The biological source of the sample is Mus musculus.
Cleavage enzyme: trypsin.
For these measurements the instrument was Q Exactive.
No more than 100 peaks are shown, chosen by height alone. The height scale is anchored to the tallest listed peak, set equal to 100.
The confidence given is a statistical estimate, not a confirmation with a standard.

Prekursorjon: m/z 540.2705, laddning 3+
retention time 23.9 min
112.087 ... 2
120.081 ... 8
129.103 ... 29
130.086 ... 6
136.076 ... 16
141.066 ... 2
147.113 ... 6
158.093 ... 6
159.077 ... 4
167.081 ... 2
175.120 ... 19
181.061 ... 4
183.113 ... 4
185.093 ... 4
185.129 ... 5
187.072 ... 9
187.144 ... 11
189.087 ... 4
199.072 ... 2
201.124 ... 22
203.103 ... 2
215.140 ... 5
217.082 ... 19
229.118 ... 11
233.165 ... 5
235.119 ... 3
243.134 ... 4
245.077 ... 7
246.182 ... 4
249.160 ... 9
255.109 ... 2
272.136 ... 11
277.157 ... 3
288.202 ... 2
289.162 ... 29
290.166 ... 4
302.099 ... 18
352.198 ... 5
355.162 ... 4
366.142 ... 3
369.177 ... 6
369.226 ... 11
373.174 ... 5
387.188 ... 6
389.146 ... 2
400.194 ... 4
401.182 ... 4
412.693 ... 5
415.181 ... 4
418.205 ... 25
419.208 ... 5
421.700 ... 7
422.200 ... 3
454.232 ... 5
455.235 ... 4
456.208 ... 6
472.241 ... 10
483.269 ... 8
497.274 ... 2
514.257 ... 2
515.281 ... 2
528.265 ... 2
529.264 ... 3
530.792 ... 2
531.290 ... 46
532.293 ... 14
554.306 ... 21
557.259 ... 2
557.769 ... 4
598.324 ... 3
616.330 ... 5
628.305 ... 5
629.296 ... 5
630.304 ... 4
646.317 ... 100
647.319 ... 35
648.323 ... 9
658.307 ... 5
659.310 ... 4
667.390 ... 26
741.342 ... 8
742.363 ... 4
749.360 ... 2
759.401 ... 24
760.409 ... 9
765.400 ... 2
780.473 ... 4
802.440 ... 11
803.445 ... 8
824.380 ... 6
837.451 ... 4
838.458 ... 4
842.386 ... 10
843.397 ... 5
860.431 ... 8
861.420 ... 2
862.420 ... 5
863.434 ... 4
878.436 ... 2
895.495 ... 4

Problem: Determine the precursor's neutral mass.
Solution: (m/z − 1.00728) × 3 = 1617.790 Da.

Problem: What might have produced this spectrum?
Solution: DEKVGETTIDLENR (99%)

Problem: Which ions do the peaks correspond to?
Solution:
ion	m/z
R-NH3 immonium	112.087
y1-NH3	158.093
int GE-CO	159.077
y1	175.120
int TT-H2O	185.093
int GE	187.072
int TI-CO	187.144
int ID-CO	201.124
int TT	203.103
int TI	215.140
a2	217.082
int ID	229.118
int LE	243.134
b2	245.077
y2-NH3	272.136
y2	289.162
y2 isotope	290.166
b3-H2O	355.162
b3	373.174
int VGET	387.188
y3-H2O	400.194
y3-NH3	401.182
y3	418.205
y3 isotope	419.208
b8-H2O^2	421.700
b8-H2O^2 isotope	422.200
b4-H2O	454.232
b4	472.241
b5	529.264
y4	531.290
y4 isotope	532.293
y5-H2O	628.305
y5-NH3	629.296
y5-NH3 isotope	630.304
y5	646.317
y5 isotope	647.319
y5 2nd isotope	648.323
b6	658.307
b6 isotope	659.310
b7-H2O	741.342
y6	759.401
y6 isotope	760.409
b8-H2O	842.386
b8-H2O isotope	843.397

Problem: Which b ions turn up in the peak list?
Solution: b2, b3, b4, b5 and b6.

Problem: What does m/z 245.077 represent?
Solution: The peak at m/z 245.077 belongs to b2, i.e. the first 2 residues (DE), charge 1+.

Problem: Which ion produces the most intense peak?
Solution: The peak at m/z 646.317 is assigned to y5, which represents the last 5 residues (DLENR), charge 1+.